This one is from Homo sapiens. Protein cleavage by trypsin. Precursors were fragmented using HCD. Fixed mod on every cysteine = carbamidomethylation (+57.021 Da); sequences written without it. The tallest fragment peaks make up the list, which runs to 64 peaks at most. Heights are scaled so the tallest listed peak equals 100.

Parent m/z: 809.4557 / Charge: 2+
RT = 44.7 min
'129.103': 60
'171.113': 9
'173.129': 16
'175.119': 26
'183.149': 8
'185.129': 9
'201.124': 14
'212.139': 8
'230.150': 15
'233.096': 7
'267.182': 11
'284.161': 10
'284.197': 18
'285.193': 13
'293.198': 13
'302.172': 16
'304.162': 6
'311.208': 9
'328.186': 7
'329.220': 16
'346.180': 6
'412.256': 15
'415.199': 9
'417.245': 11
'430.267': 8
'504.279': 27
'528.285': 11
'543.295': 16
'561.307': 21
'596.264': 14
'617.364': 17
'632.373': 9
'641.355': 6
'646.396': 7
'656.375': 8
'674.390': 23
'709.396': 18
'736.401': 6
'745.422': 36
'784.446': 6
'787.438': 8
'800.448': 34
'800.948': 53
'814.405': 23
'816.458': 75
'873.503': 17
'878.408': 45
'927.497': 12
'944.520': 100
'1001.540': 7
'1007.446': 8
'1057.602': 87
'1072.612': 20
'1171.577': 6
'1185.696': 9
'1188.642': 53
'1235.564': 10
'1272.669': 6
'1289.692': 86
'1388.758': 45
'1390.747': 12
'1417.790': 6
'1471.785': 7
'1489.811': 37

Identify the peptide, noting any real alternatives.
KTVTMLQAQLSLER, probability 0.99

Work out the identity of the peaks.
int(TV-CO) 173.129
y1 175.119
int(TV) 201.124
b2-H2O 212.139
b2 230.150
int(TM) 233.096
int(TVT-H2O) 284.161
int(TVT) 302.172
y2 304.162
b3-H2O 311.208
b3 329.220
int(TML) 346.180
b4-H2O 412.256
y3 417.245
b4 430.267
y4 504.279
b5-H2O 543.295
b5 561.307
y5 617.364
a6 646.396
b6-H2O 656.375
b6 674.390
y13-H2O++ 736.401
y6 745.422
b7-H2O 784.446
prec-H2O++ 800.448
prec-NH3++ 800.948
y7 816.458
y8-NH3 927.497
y8 944.520
b9 1001.540
y9 1057.602
y10 1188.642
y11-NH3 1272.669
y11 1289.692
y12 1388.758
y13-H2O 1471.785
y13 1489.811

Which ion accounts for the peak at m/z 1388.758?
The m/z 1388.758 peak is y12, meaning the last 12 residues (VTMLQAQLSLER), charge 1+.

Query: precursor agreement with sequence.
By calculation the m/z is 809.4533, which means an error of +3.0 ppm.

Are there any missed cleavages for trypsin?
Number missed: 1, directly after K1.

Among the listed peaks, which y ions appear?
y1, y2, y3, y4, y5, y6, y7, y8, y9, y10, y11, y12 and y13.